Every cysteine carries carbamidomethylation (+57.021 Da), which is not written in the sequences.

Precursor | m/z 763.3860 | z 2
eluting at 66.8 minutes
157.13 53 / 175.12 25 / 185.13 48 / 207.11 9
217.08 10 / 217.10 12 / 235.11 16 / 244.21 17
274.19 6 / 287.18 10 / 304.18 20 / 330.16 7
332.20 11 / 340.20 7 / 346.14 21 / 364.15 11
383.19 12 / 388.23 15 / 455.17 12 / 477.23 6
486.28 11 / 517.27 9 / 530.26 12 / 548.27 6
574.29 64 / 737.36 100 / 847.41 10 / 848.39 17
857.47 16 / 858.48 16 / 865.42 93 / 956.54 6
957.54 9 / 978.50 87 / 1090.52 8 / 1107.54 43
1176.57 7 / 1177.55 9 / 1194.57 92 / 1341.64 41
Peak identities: 175.12 (y1 +R); 274.19 (y2 +V); 388.23 (y3 +N); 517.27 (y4 +E); 574.29 (y5 +G); 737.36 (y6 +Y); 865.42 (y7 +Q); 978.50 (y8 +L); 1107.54 (y9 +E); 1194.57 (y10 +S); 1341.64 (y11 +F); 185.13 (b2 +AL); 332.20 (b3 +F); 548.27 (b5 +SE); 847.41 (y7-H2O); 848.39 (y7-NH3); 1090.52 (y9-NH3); 1176.57 (y10-H2O); 1177.55 (y10-NH3); 530.26 (b5-H2O); 157.13 (a2); 207.11 (int(FS-CO)); 217.08 (int(SE)); 217.10 (int(FS-H2O)); 235.11 (int(FS)); 330.16 (int(SEL)); 346.14 (int(FSE-H2O)); 364.15 (int(FSE)); 477.23 (int(LFSE))
Best candidate: ALFSELQYGENVR, 99%
Molecular formula: C68H104N18O22; Calculated monoisotopic mass: 1524.7573 Da; Bonds covered: 11 of 12; Observed mass: 1524.757 Da; Order taken from the database: A1-L2

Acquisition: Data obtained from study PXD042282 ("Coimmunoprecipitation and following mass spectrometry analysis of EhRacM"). Species: Entamoeba histolytica HM-1:IMSS. Sample conditions: strain: HM-1:IMSS; material: trophozoites; genotype: HA-EhRacM overexpression; treatment: DSP crosslinking; medium: BIS medium; extract: anti-HA co-immunoprecipitation eluate. Peptides were generated by digestion with trypsin. Acquisition was done on Orbitrap Fusion Lumos.